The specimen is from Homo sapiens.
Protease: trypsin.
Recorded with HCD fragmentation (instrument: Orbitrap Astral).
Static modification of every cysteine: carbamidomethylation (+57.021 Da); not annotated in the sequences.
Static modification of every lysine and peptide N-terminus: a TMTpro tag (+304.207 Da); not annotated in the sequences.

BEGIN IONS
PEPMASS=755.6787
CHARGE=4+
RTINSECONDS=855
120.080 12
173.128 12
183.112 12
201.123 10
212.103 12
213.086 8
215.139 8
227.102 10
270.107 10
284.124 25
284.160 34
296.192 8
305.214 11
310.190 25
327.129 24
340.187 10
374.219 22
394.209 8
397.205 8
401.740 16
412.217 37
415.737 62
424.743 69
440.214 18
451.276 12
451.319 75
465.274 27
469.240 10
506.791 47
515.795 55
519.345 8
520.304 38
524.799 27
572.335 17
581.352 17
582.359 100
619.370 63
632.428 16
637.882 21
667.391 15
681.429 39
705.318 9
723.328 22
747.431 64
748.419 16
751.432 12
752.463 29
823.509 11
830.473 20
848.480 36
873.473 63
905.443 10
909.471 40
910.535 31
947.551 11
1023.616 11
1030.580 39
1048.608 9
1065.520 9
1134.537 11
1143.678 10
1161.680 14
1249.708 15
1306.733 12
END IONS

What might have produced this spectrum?
- TGGVQTVTLIPGDGIGPEISAAVMK (confidence 99%)

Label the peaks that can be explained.
ion	m/z
y1 +K	451.32
y2 +M	582.36
y3 +V	681.43
y4 +A	752.46
y5 +A	823.51
y6 +S	910.54
y7 +I	1023.62
y9 +PE	1249.71
y10 +G	1306.73
y15²⁺	873.47
b3 +TGG	520.30
b4 +V	619.37
b5 +Q	747.43
b6 +T	848.48
b7 +V	947.55
b9 +TL	1161.68
b6-H2O	830.47
b8-H2O	1030.58
b9-H2O	1143.68
int TV-CO	173.13
int TV-H2O	183.11
int TV	201.12
int TL	215.14
int PE	227.10
int PGD	270.11
int GPE	284.12
int PGDG	327.13
int PEI	340.19
int IGPE	397.21
int PGDGI	440.21
tag ion	305.21

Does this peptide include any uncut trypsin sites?
No, none.

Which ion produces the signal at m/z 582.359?
m/z 582.359 is due to y2, that is, the last 2 residues (MK), charge 1+.

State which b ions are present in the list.
b3, b4, b5, b6, b7 and b9.